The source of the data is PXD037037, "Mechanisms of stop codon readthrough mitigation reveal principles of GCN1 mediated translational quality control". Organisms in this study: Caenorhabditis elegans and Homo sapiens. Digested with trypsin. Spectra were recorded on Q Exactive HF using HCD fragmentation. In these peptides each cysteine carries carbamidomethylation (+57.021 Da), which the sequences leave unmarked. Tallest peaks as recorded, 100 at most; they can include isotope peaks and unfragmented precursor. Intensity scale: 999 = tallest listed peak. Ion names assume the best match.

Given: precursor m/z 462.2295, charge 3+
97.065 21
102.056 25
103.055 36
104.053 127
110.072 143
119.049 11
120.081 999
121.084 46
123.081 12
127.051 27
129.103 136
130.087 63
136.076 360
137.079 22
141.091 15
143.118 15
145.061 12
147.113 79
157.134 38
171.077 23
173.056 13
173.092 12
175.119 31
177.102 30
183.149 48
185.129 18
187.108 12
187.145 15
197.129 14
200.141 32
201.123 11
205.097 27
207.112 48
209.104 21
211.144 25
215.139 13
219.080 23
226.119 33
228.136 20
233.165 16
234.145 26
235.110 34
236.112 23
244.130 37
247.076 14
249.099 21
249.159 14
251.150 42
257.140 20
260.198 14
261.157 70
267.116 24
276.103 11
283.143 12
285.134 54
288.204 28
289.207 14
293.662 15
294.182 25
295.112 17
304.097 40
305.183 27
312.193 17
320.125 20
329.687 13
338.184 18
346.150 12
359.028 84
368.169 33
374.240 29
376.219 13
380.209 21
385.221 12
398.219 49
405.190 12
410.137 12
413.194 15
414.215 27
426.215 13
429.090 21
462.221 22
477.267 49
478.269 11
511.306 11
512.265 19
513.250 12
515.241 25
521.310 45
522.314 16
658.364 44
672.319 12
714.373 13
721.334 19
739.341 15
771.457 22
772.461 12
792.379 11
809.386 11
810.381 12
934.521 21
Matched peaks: imm. M at 104.053, imm. H at 110.072, imm. F at 120.081, imm. F+i at 121.084, y1-H2O at 129.103, y1-NH3 at 130.087, imm. Y at 136.076, imm. Y+i at 137.079, internal-GD-CO at 145.061, y1 at 147.113, internal-GD at 173.056, a2 at 177.102, internal-LN-CO at 200.141, b2 at 205.097, internal-DM-CO at 219.080, internal-LN at 228.136, y2-NH3 at 244.130, internal-DM at 247.076, internal-LH at 251.150, internal-HF-CO at 257.140, y2 at 261.157, internal-MY-CO at 267.116, internal-HF at 285.134, internal-MY at 295.112, internal-GDM at 304.097, b3 at 320.125, y5(2+) at 329.687, y3 at 374.240, internal-LHF at 398.219, internal-DMY at 410.137, internal-YLH at 414.215, internal-LHFL at 511.306, internal-HFLN at 512.265, y4 at 521.310, y4+i at 522.314, y5 at 658.364, y6 at 771.457, y6+i at 772.461, y7 at 934.521
Sequence: FGDMYLHFLNK
ID confidence: 99%
Competing matches: none in contention
Mods: none | Formula: C66H93N15O16S | Monoisotopic mass: 1383.6645 Da | Intensity explained: 68% | Bonds covered: 9 of 10 | Protein: T-complex protein 1 subunit theta (cct-8, Q9N358) | Location: 297-307 | Organism: Caenorhabditis elegans | Neutral mass: 1383.667 Da | Order not shown by the fragments: F1-G2